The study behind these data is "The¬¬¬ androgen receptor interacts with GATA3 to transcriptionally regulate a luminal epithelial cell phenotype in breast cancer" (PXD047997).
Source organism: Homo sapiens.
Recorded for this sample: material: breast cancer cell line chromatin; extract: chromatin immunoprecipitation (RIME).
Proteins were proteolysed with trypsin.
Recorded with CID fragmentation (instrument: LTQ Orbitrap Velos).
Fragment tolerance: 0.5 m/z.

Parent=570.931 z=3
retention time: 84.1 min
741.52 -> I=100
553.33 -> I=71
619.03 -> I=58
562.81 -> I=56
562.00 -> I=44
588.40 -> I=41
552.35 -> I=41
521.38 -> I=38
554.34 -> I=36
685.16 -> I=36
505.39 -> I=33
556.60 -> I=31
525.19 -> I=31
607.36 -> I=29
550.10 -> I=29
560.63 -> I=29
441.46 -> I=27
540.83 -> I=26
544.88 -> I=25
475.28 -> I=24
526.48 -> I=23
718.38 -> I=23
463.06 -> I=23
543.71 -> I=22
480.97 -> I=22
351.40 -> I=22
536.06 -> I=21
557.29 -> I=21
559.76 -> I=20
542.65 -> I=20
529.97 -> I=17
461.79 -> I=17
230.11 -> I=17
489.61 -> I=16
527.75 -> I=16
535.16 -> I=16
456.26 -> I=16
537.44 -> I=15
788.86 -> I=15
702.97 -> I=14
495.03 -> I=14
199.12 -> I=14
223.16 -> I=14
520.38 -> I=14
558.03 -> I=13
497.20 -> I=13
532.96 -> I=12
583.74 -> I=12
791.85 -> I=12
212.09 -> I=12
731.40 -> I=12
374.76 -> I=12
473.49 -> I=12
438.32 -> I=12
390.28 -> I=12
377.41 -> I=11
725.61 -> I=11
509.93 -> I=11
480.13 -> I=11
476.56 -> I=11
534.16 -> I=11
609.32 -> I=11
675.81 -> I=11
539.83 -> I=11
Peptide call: EQQNAFYEILNMPN
Estimated probability: 0.75
Alternatives: nothing close
Precursor neutral mass: 1709.771 Da
Explained peaks: {"230.11": "y2 or a2", "441.46": "b7^2+", "475.28": "y4", "553.33": "b9-H2O^2+ or b5-H2O", "588.40": "y5", "619.03": "b10^2+", "675.81": "b11^2+", "718.38": "b6", "741.52": "b12^2+"}